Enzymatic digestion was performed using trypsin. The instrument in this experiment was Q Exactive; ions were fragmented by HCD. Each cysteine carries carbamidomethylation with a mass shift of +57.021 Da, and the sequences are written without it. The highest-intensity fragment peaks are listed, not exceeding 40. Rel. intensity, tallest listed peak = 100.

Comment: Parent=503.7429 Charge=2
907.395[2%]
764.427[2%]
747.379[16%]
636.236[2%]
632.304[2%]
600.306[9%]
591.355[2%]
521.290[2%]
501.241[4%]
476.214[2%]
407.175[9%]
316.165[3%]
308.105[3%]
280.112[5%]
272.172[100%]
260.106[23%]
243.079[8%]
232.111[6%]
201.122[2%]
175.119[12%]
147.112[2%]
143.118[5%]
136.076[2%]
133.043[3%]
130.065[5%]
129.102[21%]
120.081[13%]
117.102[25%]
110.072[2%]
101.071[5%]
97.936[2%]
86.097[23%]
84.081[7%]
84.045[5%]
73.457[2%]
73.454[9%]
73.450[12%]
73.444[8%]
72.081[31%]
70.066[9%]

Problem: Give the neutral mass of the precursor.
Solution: Computed: 1005.471 Da. Method: (m/z − 1.00728) × 2.

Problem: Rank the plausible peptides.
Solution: VCFVNDPR
Estimated probability: 0.99

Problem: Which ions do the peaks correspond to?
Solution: 175.119 y1, 272.172 y2, 501.241 y4, 600.306 y5, 747.379 y6, 260.106 b2, 407.175 b3, 232.111 a2, 280.112 int(CF-CO), 308.105 int(CF), 476.214 int(FVND), 70.066 immonium P, 72.081 immonium V, 120.081 immonium F, 133.043 immonium C(cam)

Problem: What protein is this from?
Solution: Bleomycin hydrolase (NEMVEDRAFT_v1g86594, A7RM23), residues 271 to 278.

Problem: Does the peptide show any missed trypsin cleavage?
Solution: None.

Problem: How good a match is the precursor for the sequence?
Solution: Theory gives m/z 503.7424; the error is then +1.0 ppm.

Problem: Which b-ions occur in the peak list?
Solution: b2 and b3.